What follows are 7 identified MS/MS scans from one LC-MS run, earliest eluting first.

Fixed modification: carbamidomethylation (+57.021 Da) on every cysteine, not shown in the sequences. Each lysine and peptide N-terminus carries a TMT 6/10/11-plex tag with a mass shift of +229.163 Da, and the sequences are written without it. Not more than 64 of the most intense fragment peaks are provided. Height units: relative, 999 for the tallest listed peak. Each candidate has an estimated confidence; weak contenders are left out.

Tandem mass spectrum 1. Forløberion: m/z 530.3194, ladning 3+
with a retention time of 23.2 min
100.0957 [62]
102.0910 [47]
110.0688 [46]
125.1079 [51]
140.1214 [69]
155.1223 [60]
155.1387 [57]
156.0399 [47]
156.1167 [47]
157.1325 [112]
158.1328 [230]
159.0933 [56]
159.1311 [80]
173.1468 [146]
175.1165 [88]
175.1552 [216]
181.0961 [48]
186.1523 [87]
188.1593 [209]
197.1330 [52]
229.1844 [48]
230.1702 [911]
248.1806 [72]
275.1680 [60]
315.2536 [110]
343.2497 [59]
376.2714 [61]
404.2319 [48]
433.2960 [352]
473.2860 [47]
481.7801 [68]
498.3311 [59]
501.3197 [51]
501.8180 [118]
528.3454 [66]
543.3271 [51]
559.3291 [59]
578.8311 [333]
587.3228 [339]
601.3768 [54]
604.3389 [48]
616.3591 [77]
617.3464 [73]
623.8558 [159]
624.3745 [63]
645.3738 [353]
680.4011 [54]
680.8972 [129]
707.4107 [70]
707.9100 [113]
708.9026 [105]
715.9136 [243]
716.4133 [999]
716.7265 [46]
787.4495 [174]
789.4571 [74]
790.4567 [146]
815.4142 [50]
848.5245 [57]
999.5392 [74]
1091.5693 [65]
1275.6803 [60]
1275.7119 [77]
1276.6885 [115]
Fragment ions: 376.2714 y1, 433.2960 y2, 645.3738 y4, 501.8180 y5(2+), 559.3291 y6(2+), 623.8558 y7(2+), 343.2497 b1, 587.3228 b3, 578.8311 b6(2+), 315.2536 a1, 230.1702 tag ion
Putative peptide: LEDKPDGK
Reliability: 0.99
Precursor neutral mass: 1587.936 Da

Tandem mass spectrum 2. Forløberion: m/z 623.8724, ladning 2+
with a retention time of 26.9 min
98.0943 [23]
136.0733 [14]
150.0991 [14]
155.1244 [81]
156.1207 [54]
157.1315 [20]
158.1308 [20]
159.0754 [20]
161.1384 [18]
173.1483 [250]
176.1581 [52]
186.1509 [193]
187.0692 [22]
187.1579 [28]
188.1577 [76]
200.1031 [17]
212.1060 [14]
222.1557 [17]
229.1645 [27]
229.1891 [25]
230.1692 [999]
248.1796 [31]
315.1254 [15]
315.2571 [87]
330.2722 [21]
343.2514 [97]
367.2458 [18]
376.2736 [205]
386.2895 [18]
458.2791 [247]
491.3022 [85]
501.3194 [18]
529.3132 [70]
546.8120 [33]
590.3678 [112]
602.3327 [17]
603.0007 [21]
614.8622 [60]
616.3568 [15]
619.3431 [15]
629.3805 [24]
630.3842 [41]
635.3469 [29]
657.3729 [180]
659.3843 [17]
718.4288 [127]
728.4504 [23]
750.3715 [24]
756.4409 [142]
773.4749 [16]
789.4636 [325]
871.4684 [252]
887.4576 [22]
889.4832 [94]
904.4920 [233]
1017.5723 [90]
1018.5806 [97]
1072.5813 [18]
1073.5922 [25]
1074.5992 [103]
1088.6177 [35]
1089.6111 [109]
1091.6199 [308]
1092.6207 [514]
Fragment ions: 376.2736 y1, 491.3022 y2, 590.3678 y3, 718.4288 y4, 789.4636 y5, 904.4920 y6, 343.2514 b1, 458.2791 b2, 529.3132 b3, 657.3729 b4, 756.4409 b5, 871.4684 b6, 887.4576 y6-NH3, 315.2571 a1, 501.3194 a3, 629.3805 a4, 728.4504 a5, 614.8622 p-H2O(2+), 315.1254 int DAQ, 230.1692 tag ion
Putative peptide: LDAQVDK
Reliability: 0.99
Precursor neutral mass: 1245.730 Da

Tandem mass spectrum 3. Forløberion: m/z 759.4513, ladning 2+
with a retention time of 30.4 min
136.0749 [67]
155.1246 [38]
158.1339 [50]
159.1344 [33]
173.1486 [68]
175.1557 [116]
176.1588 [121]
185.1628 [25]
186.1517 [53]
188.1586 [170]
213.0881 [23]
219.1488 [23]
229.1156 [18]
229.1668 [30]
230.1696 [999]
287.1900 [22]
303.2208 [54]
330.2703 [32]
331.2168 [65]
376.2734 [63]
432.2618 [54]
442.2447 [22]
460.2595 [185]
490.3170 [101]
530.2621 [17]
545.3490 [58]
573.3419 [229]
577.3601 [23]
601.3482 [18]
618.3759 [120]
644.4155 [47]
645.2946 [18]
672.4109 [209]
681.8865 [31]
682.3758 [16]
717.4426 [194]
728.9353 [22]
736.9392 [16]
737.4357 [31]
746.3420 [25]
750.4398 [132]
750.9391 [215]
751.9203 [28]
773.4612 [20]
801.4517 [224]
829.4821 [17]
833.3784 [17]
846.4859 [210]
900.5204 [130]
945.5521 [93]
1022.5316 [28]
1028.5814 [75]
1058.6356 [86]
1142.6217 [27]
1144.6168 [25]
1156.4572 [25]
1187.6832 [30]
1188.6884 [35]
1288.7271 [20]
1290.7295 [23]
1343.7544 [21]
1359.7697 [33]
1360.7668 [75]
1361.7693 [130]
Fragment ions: 376.2734 y1, 490.3170 y2, 618.3759 y3, 717.4426 y4, 846.4859 y5, 945.5521 y6, 1058.6356 y7, 1187.6832 y8, 331.2168 b1, 460.2595 b2, 573.3419 b3, 672.4109 b4, 801.4517 b5, 900.5204 b6, 1028.5814 b7, 1142.6217 b8, 601.3482 y3-NH3, 442.2447 b2-H2O, 303.2208 a1, 432.2618 a2, 545.3490 a3, 644.4155 a4, 773.4612 a5, 750.4398 p-H2O(2+), 750.9391 p-NH3(2+), 229.1156 int VE, 230.1696 tag ion, 1188.6884 y8 M+1
Putative peptide: TELVEVQNK
Reliability: 0.99
Precursor neutral mass: 1516.888 Da

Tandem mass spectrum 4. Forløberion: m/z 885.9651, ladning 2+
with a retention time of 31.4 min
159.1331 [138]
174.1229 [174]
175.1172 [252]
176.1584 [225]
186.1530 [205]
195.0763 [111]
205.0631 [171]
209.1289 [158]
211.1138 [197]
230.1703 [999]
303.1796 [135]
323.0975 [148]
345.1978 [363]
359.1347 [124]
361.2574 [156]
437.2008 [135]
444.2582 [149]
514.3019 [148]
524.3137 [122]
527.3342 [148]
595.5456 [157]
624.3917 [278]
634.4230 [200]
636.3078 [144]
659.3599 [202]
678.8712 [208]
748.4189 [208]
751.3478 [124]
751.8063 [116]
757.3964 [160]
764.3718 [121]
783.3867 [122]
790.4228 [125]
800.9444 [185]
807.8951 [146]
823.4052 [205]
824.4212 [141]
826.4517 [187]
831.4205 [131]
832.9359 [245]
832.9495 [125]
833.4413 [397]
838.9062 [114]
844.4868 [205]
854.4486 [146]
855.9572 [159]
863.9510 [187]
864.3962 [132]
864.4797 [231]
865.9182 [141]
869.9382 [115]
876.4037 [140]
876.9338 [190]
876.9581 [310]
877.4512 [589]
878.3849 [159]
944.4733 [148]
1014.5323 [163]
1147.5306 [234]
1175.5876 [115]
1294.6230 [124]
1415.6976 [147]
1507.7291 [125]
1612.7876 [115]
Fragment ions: 624.3917 y3, 826.4517 y5, 1014.5323 y7, 345.1978 b1, 1294.6230 b11, 876.9581 p-H2O(2+), 877.4512 p-NH3(2+), 230.1703 tag ion
Putative peptide: DLGGNASTSDFTK
Reliability: 0.90
Precursor neutral mass: 1769.916 Da

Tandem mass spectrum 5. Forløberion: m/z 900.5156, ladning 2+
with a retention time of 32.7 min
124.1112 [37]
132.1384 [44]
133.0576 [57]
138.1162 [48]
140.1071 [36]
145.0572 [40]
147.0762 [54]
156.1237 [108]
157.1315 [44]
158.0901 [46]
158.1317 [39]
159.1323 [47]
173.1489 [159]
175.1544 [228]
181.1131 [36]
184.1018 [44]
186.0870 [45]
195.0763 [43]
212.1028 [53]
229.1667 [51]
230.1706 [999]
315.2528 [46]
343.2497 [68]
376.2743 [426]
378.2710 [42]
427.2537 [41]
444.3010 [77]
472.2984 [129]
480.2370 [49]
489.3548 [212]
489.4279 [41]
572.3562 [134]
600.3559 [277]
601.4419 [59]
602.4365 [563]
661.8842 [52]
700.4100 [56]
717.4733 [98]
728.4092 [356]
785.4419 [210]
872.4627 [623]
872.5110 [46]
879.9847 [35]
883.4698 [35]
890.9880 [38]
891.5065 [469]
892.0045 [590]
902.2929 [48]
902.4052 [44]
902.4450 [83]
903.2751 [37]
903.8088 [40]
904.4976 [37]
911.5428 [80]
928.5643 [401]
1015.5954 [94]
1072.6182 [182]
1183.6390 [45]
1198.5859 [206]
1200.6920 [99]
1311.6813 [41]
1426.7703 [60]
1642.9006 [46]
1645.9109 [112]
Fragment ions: 376.2743 y1, 489.3548 y2, 602.4365 y3, 717.4733 y4, 928.5643 y6, 1015.5954 y7, 1072.6182 y8, 1200.6920 y9, 343.2497 b1, 472.2984 b2, 600.3559 b3, 728.4092 b4, 785.4419 b5, 872.4627 b6, 1198.5859 b9, 1311.6813 b10, 911.5428 y6-NH3, 1183.6390 y9-NH3, 444.3010 a2, 572.3562 a3, 891.5065 p-H2O(2+), 892.0045 p-NH3(2+), 158.0901 int QG-CO, 186.0870 int QG, 212.1028 int PN, 230.1706 tag ion
Putative peptide: IEQQGSPNDIIK
Reliability: 0.99
Precursor neutral mass: 1799.017 Da

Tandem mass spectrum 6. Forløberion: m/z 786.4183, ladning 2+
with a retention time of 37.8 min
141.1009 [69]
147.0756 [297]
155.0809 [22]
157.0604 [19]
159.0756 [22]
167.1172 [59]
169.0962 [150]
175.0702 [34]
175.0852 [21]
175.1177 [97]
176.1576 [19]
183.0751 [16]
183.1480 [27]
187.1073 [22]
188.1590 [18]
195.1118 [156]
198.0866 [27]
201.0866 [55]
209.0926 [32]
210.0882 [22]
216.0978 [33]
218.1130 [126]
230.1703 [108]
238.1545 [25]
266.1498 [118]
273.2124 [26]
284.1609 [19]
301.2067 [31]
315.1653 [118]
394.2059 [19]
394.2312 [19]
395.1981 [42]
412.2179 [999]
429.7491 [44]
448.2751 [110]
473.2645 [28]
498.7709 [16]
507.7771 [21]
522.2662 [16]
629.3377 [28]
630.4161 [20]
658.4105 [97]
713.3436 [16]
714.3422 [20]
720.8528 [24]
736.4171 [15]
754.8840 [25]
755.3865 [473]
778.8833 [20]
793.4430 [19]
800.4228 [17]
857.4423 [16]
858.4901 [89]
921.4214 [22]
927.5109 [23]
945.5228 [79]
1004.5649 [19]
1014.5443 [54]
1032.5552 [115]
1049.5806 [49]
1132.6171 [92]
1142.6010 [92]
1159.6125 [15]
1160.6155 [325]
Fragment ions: 147.0756 y1, 218.1130 y2, 315.1653 y3, 412.2179 y4, 714.3422 y7, 301.2067 b1, 448.2751 b2, 658.4105 b4, 858.4901 b6, 945.5228 b7, 1032.5552 b8, 1160.6155 b9, 201.0866 y2-NH3, 394.2059 y4-H2O, 927.5109 b7-H2O, 1014.5443 b8-H2O, 1142.6010 b9-H2O, 273.2124 a1, 630.4161 a4, 1004.5649 a8, 1132.6171 a9, 141.1009 int PA-CO, 157.0604 int SS-H2O, 159.0756 int AS, 167.1172 int PP-CO, 169.0962 int PA, 175.0702 int SS, 195.1118 int PP, 198.0866 int SQ-H2O, 216.0978 int SQ, 266.1498 int PPA, 230.1703 tag ion
Putative peptide: AFPIEASSQPPAQ
Reliability: 0.99
Precursor neutral mass: 1570.822 Da

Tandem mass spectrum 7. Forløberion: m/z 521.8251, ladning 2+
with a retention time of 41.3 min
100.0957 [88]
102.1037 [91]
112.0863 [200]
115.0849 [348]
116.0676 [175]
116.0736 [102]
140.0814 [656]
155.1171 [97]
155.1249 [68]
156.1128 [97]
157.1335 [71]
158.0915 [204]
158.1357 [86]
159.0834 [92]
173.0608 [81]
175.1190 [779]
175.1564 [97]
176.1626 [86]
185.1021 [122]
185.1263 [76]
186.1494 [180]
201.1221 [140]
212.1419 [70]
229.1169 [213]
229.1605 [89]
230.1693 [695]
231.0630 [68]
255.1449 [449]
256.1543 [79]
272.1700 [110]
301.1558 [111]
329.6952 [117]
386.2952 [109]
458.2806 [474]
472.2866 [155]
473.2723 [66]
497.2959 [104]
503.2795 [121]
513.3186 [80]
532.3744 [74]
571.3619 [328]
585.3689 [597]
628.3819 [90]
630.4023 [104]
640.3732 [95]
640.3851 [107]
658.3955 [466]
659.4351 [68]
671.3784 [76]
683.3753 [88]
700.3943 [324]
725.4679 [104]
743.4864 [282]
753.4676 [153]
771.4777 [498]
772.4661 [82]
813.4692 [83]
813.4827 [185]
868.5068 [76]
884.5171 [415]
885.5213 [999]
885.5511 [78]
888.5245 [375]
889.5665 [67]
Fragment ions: 175.1190 y1, 272.1700 y2, 472.2866 y4, 585.3689 y5, 700.3943 y6, 458.2806 b2, 571.3619 b3, 658.3955 b4, 771.4777 b5, 158.0915 y1-NH3, 255.1449 y2-NH3, 683.3753 y6-NH3, 640.3851 b4-H2O, 753.4676 b5-H2O, 630.4023 a4, 743.4864 a5, 112.0863 R-NH3 immonium, 230.1693 tag ion
Putative peptide: LDLSLPR
Reliability: 0.99
Precursor neutral mass: 1041.636 Da

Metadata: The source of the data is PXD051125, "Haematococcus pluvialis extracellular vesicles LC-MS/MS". EVs isolated from culture medium; proteins extracted with an exosome protein kit, reduced with DTT, alkylated with iodoacetamide, trypsin digested, C18 desalted, TMT labelled, HPLC fractionated, LC-MS/MS, MaxQuant. Recorded for this sample: organism: Haematococcus pluvialis; material: extracellular vesicles from culture medium; treatment: high light (350 µmol/m2/s) and sodium acetate (45 mM) stress; extract: exosome protein extraction kit, tryptic peptides; method: TMT labelling, HPLC fractionation, LC-MS/MS. Proteins were subjected to digestion with trypsin.